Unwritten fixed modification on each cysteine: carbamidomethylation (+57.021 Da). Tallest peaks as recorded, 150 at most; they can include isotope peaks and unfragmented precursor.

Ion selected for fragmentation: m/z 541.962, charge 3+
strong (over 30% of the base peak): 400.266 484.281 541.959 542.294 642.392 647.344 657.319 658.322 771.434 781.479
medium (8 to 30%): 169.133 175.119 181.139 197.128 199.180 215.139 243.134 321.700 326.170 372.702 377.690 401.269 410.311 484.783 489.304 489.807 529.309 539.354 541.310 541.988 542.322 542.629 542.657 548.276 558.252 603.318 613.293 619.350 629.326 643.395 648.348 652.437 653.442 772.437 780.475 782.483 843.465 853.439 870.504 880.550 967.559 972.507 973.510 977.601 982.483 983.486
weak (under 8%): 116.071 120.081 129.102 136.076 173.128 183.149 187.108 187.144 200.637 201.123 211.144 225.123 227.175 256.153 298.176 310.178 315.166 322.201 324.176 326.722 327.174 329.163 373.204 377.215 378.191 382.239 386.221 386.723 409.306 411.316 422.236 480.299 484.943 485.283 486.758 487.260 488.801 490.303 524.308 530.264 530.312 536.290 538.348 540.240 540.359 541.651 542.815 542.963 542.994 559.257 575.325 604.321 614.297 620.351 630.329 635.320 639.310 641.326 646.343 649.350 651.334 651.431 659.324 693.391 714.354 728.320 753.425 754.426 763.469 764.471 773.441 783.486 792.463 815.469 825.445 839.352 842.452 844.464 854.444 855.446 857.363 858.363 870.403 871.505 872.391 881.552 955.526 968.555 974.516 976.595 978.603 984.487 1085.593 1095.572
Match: (ac)-ERETVPVELEPKR
Confidence: 99%
Mods: acetylation on the N-terminus; Elemental formula: C70H118N20O24; Theoretical neutral mass: 1622.8628 Da; Cleavages seen: 9 of 12; Taxon: Homo sapiens; Precursor neutral mass: 1622.864 Da
Peaks accounted for: int(VP-CO) 169.133, int(TV-CO) 173.128, y1 175.119, int(VP) 197.128, y3++ 200.637, int(TV) 201.123, int(EL-CO) 215.139, int(EL-H2O) 225.123, int(EL) 243.134, y4-H2O++ 256.153, int(TVP) 298.176, y5++ 321.700, y5++ M+1 322.201, int(PVE) 326.170, int(PVE) M+1 327.174, b5++ 329.163, y6-H2O++ 377.215, b6++ 377.690, b6++ M+1 378.191, y6++ 386.221, y6++ M+1 386.723, y3 400.266, y3 M+1 401.269, y8++ 484.281, y8++ M+1 484.783, y12+++ 484.943, y8++ M+2 485.283, y4 529.309, y4 M+1 530.312, p-NH3+++ 536.290, b4-H2O 540.240, p+++ 541.959, p+++ M+1 542.294, p+++ M+2 542.629, p+++ M+3 542.963, b4 558.252, b4 M+1 559.257, a5 629.326, a5 M+1 630.329, b5-H2O 639.310, y5 642.392, y5 M+1 643.395, b5 657.319, b5 M+1 658.322, b5 M+2 659.324, y6-H2O 753.425, y6-H2O M+1 754.426, y6 771.434, y6 M+1 772.437, y6 M+2 773.441, a7 825.445, b7 853.439, b7 M+1 854.444, b7 M+2 855.446, y7 870.504, y7 M+1 871.505, y8 967.559, y8 M+1 968.555, b8 982.483, b8 M+1 983.486, b8 M+2 984.487, b9 1095.572

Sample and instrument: The sample analysed here came from Homo sapiens. Experimental condition: strain: A549; material: cells; treatment: TNF-alpha; extract: FLAG-TNF receptor complex pull-down, in-gel digestion; method: SILAC labelling; fraction: 2. Peptides were generated by digestion with trypsin. Method used for fragmentation: HCD.